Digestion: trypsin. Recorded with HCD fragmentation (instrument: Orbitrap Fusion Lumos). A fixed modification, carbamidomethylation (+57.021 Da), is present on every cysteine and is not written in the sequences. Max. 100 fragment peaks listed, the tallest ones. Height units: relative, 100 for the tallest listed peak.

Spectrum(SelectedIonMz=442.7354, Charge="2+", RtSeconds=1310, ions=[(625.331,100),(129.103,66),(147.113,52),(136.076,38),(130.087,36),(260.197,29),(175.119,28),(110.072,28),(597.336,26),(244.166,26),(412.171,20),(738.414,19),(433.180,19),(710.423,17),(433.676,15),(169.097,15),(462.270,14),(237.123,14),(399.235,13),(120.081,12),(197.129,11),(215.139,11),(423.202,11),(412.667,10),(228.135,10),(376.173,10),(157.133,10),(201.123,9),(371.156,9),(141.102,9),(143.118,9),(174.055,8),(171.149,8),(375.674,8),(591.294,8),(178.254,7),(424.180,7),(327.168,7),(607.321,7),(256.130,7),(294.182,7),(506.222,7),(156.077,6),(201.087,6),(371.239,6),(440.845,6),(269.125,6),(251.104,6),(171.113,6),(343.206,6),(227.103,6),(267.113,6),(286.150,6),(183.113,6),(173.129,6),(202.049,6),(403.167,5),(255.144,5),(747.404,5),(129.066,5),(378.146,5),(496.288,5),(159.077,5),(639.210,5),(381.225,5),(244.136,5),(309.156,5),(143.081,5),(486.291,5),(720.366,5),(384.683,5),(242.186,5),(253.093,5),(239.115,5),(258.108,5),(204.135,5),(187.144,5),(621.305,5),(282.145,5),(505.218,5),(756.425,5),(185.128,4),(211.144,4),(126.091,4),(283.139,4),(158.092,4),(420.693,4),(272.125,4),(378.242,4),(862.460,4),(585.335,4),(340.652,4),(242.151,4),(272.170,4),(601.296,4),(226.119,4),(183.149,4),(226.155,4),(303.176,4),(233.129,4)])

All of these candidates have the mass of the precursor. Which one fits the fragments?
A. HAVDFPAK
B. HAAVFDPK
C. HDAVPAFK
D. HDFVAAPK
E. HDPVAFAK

The answer is C, HDAVPAFK.

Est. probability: 0.98
Fragment annotation:
imm H	110.072
imm F	120.081
y1-H2O	129.103
y1-NH3	130.087
y1	147.113
b2	253.093
y2	294.182
b4	423.202
y4	462.270
b6	591.294
y7	747.404